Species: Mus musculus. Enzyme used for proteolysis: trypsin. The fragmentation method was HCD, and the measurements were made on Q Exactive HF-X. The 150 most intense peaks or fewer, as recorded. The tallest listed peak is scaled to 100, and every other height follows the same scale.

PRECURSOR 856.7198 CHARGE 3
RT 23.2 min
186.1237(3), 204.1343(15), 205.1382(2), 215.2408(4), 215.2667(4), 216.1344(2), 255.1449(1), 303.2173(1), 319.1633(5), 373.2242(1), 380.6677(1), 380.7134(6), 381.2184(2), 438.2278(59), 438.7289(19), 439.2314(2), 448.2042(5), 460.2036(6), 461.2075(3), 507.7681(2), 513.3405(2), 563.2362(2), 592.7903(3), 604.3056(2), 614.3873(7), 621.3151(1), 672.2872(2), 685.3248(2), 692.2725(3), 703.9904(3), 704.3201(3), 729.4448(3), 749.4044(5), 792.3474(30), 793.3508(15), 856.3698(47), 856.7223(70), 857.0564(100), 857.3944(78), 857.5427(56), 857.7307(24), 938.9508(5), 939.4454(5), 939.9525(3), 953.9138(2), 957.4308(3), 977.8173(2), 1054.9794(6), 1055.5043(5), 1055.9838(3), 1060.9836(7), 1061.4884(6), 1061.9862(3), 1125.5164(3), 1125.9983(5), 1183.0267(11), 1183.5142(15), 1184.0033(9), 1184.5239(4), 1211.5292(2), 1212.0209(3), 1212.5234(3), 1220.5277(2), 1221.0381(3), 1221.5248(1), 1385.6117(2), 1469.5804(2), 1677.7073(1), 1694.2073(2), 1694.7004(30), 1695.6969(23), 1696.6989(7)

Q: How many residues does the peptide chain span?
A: It has 22 residues.

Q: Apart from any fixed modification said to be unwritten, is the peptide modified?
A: Negative.

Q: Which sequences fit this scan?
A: SKEDPDREARPETHLDEDEDGK, almost certain, 99%

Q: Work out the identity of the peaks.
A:
y2-H2O: 186.12
y2: 204.13
y2 M+1: 205.14
b2: 216.13
y3: 319.16
y4: 448.20
b4: 460.20
b4 M+1: 461.21
y5: 563.24
b10^2+: 592.79
b6: 672.29
y6: 692.27
precursor^3+: 856.72
precursor^3+ M+1: 857.06
precursor^3+ M+2: 857.39
precursor^3+ M+3: 857.73
b16^2+: 938.95
b16^2+ M+1: 939.45
b16^2+ M+2: 939.95
b8: 957.43
y18^2+: 1054.98
b18^2+: 1060.98
b18^2+ M+1: 1061.49
b18^2+ M+2: 1061.99
b19^2+: 1125.52
b20^2+: 1183.03
b21^2+: 1211.53
b21^2+ M+1: 1212.02
b21^2+ M+2: 1212.52

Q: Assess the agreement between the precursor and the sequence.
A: Using the theoretical m/z of 856.7197, one obtains an error of +0.2 ppm.